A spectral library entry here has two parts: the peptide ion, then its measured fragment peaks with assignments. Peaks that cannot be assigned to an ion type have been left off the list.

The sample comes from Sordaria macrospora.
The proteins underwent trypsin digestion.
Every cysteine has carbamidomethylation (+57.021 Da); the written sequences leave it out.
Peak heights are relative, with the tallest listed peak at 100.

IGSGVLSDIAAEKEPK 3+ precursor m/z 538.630
129.102|25 = y(1)-H2O
143.118|14 = a(2)
171.113|39 = b(2)
226.155|10 = y(2)-H2O
244.129|24 = SGV internal
244.165|61 = y(2)
258.144|9 = b(3)
301.150|28 = GSGV internal
316.150|16 = LSD internal
355.198|13 = y(3)-H2O
386.240|19 = a(5)
387.186|8 = EKE internal
396.224|12 = b(5)-H2O
414.233|11 = b(5)
458.224|12 = AEKE internal
501.305|20 = y(4)
544.288|8 = y(10)++
600.826|14 = y(11)++
630.344|16 = y(5)
701.383|43 = y(6)
711.365|13 = b(8)-H2O
722.387|9 = y(14)++
729.381|10 = b(8)
750.900|18 = y(15)++
772.421|69 = y(7)
885.504|33 = y(8)
1000.531|31 = y(9)
1087.563|100 = y(10)
1200.644|43 = y(11)
Conf.: very strong, 99%